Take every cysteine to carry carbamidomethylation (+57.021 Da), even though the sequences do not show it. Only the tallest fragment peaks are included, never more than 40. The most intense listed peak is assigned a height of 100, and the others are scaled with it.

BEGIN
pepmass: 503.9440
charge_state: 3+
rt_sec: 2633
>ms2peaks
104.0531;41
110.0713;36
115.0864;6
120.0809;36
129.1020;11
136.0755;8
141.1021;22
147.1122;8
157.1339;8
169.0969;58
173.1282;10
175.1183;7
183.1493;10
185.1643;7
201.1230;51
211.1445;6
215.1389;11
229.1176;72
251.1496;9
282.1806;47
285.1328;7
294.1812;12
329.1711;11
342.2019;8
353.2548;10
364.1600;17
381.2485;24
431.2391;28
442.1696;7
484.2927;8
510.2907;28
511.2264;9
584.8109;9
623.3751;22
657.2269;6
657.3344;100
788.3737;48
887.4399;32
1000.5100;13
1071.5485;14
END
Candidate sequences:
1. VELPAIVMPEHFK	99%
Mods: none
Chemical formula: C71H112N16O18S
Calculated mass: 1508.8061 Da
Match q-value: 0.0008
Organism: Pseudoramibacter alactolyticus
Marked peaks:
- Imm-M, 104.0531
- Imm-H, 110.0713
- Imm-F, 120.0809
- y1-H2O, 129.1020
- int PA-CO, 141.1021
- y1, 147.1122
- int PA, 169.0969
- int LP-CO, 183.1493
- a2, 201.1230
- int LP, 211.1445
- b2, 229.1176
- int LPA, 282.1806
- int HF, 285.1328
- y2, 294.1812
- y5^2+, 329.1711
- b3, 342.2019
- int PEH, 364.1600
- int PAIV, 381.2485
- y3, 431.2391
- b5, 510.2907
- int PEHF, 511.2264
- y10^2+, 584.8109
- b6, 623.3751
- y5, 657.3344
- y6, 788.3737
- y7, 887.4399

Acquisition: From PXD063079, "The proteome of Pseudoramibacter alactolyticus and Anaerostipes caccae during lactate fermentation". Species in the dataset: Anaerostipes caccae and Pseudoramibacter alactolyticus. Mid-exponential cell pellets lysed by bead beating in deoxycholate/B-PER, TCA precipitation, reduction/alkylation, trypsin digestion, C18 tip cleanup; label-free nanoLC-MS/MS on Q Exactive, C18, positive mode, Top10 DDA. Recorded for this sample: material: cells; time: mid-exponential phase. Protein cleavage by trypsin. Fragment spectra were generated by HCD and measured on Q Exactive.